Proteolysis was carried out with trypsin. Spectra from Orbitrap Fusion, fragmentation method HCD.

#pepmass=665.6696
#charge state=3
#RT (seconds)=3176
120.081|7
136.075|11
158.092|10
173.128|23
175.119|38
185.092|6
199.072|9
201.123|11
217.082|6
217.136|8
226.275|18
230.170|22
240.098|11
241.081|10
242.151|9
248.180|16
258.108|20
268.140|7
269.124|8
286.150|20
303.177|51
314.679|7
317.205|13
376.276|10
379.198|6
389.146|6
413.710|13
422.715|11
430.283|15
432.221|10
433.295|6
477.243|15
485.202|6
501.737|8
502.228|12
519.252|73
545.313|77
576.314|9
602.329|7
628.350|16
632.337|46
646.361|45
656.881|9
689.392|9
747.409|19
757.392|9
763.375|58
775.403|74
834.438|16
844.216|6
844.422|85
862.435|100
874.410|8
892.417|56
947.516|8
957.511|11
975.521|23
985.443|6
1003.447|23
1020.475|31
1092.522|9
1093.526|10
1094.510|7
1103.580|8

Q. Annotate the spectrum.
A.
175.12  y_1
303.18  y_2
432.22  y_3
519.25  y_4
632.34  y_5
763.38  y_6
892.42  y_7
1020.48  y_8
317.21  b_1
430.28  b_2
545.31  b_3
646.36  b_4
775.40  b_5
862.44  b_6
975.52  b_7
1103.58  b_8
158.09  y_1-NH3
286.15  y_2-NH3
502.23  y_4-NH3
874.41  y_7-H2O
1003.45  y_8-NH3
501.74  y_8-H2O^2+
628.35  b_4-H2O
757.39  b_5-H2O
844.42  b_6-H2O
957.51  b_7-H2O
747.41  a_5
834.44  a_6
173.13  internal SL-CO
199.07  internal DT-H2O
201.12  internal SL
217.08  internal DT
240.10  internal QE-H2O
242.15  internal LQ
258.11  internal QE
389.15  internal QEM
230.17  cleaved tag

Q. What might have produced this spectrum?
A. (tmt)-SLDTESLQEMISEQR
Match confidence: near certain

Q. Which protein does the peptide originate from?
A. E3 ubiquitin-protein ligase LRSAM1 (LRSAM1, Q6UWE0), residues 494 to 508.

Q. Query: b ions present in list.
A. b1, b2, b3, b4, b5, b6, b7 and b8.